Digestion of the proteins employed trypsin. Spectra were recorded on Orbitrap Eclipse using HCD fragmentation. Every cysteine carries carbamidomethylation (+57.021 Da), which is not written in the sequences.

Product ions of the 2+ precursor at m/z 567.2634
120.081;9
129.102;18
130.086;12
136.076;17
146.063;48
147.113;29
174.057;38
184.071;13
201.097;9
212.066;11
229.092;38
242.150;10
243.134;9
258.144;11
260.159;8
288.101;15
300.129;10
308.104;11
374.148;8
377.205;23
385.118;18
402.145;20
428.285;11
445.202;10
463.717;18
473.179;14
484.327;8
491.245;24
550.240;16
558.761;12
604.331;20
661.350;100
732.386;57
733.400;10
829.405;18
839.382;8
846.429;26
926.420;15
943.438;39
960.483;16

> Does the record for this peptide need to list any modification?
Yes. Reportable: acetylation on the N-terminus.

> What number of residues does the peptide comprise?
10 amino acid residues.

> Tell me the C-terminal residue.
Lysine (K)

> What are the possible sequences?
[Acetyl]-MNNAGLNTEK
Chance of being right: 99%

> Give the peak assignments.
[(129.102, "y1-H2O"), (130.086, "y1-NH3"), (146.063, "a1"), (147.113, "y1"), (174.057, "b1"), (201.097, "internal NN-CO"), (229.092, "internal NN"), (242.150, "internal AGL"), (258.144, "y2-H2O"), (288.101, "b2"), (300.129, "internal NNA"), (374.148, "a3"), (377.205, "y3"), (385.118, "b3-NH3"), (402.145, "b3"), (473.179, "b4"), (491.245, "y4"), (558.761, "prec-NH3^2"), (604.331, "y5"), (661.350, "y6"), (732.386, "y7"), (829.405, "y8-NH3"), (846.429, "y8"), (943.438, "y9-NH3"), (960.483, "y9")]

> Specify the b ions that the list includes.
b1, b2, b3 and b4.